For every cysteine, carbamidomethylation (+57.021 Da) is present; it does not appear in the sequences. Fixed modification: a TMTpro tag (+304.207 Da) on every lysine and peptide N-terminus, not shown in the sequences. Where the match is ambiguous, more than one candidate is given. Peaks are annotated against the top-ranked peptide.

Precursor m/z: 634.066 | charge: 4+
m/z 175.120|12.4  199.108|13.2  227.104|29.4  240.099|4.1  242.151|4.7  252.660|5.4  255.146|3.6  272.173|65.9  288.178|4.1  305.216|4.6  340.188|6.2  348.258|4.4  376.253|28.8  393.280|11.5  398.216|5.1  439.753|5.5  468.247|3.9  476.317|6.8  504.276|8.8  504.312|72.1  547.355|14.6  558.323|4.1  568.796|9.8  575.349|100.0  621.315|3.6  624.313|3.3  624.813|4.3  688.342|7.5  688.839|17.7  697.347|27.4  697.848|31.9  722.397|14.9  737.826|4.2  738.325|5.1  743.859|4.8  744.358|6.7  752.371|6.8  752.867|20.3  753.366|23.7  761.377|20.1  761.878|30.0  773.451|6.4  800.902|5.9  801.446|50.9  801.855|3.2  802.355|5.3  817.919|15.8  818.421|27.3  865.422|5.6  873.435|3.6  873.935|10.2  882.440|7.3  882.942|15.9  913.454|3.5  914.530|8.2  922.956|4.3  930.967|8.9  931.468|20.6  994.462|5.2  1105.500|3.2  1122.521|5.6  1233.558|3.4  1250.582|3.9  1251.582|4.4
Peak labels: 575.349 = b3, 504.312 = b2, 272.173 = y2, 801.446 = b5, 697.848 = y13-H3PO4 2+ M+1, 761.878 = y14-H3PO4 2+ M+1, 227.104 = internal-PE, 376.253 = b1, 697.347 = y13-H3PO4 2+, 818.421 = y15-H3PO4 2+ M+1, 761.377 = y14-H3PO4 2+, 817.919 = y15-H3PO4 2+, 722.397 = y8-H3PO4, 547.355 = a3, 199.108 = internal-PE-CO, 175.120 = y1, 568.796 = y11-H3PO4 2+, 930.967 = y17-H3PO4 2+, 504.276 = y10-H3PO4 2+, 914.530 = b6, 882.440 = y16-H3PO4 2+, 476.317 = a2, 773.451 = a5, 340.188 = internal-PEL, 439.753 = y9-H3PO4 2+, 802.355 = y14-NH3 2+ M+1, 398.216 = y4-H3PO4, 738.325 = y13-NH3 2+ M+1, 242.151 = internal-LQ, 305.216 = intact tag, 348.258 = a1, 737.826 = y13-NH3 2+, 558.323 = b3-NH3, 468.247 = internal-PELQ, 255.146 = y2-NH3, 801.855 = y14-NH3 2+
Putative peptide: AQAPELQQEEERPGAVGS(ph)PR, probability 0.99
Molecular formula: C97[13C]7H171N30[15N]2O39P
Monoisotopic mass: 2532.2294 Da
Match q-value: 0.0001
Neutral mass: 2532.235 Da
Stretches of unproven order: P4-E5, Q7-S18

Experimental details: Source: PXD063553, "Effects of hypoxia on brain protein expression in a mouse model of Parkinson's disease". The sample derives from Mus musculus. Conditions of this sample: strain: C57BL/6J; material: substantia nigra; extract: phosphopeptide enrichment (Fe-NTA); method: TMTpro multiplex, Orbitrap LC-MS/MS; mixed conditions: alpha-synuclein monomer or preformed fibril injection, normoxia (21% oxygen) or hypoxia (11% oxygen). Digestion protease: trypsin. Fragmented using HCD.